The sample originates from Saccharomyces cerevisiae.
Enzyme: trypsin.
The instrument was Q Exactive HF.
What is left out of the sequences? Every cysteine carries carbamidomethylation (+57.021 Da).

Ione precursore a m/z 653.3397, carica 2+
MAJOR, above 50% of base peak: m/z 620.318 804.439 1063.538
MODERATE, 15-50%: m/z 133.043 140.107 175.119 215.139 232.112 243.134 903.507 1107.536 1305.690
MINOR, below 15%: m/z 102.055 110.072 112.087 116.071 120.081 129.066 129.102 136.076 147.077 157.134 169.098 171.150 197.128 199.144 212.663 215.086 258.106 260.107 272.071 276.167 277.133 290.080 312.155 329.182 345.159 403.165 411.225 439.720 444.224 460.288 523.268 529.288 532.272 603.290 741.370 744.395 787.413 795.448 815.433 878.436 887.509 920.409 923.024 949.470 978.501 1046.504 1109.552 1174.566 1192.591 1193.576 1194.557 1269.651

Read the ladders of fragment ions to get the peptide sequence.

The neutral mass calculated from the precursor m/z 653.3397 and charge 2+ is 1304.665 Da.

y-ion ladder, read starting at the C-terminus, from H2O plus a proton (19.018):
y1 175.119: +156.101 = R
y2 276.167: +101.048 = T
y? 460.288: +184.121 = possibly A + L/I
y? 620.318: +160.030 = C(+57.02)
y? 804.439: +184.121 = possibly A + L/I
y? 903.507: +99.068 = V
y? 1063.538: +160.031 = C(+57.02)
y? 1192.591: +129.053 = E
Taking the last y ion from MH+ leaves 113.08 = L/I

From a start of one proton (1.007), the b ions read from the N-terminal end:
b2 243.134: +242.127 = possibly E + L/I, or K + N
b3 403.165: +160.031 = C(+57.02)

Partial sequence: LECV<184.121>C<184.121>TR. Any L could be I.

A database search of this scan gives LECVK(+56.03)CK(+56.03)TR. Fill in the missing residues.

184.121 Da is K(+56.03), whose residues add up to 184.121.
184.121 Da is K(+56.03), whose residues add up to 184.121.
Calculated mass 1304.658 Da; observed 1304.665 Da.

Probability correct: 0.90
Fragment matches:
ion	m/z
E immonium	102.055
R-NH3 immonium	112.087
C(cam) immonium	133.043
y1	175.119
a2	215.139
int(CV-CO)	232.112
b2	243.134
int(CV)	260.107
int(EC-H2O)	272.071
y2	276.167
int(EC)	290.080
int(K(+56.03)C)	345.159
b3	403.165
int(CVK(+56.03))	444.224
y3	460.288
y7-H2O++	523.268
y7++	532.272
y4-NH3	603.290
y4	620.318
y5-NH3	787.413
y5	804.439
y6	903.507
y7-NH3	1046.504
y7	1063.538
y8-H2O	1174.566
y8	1192.591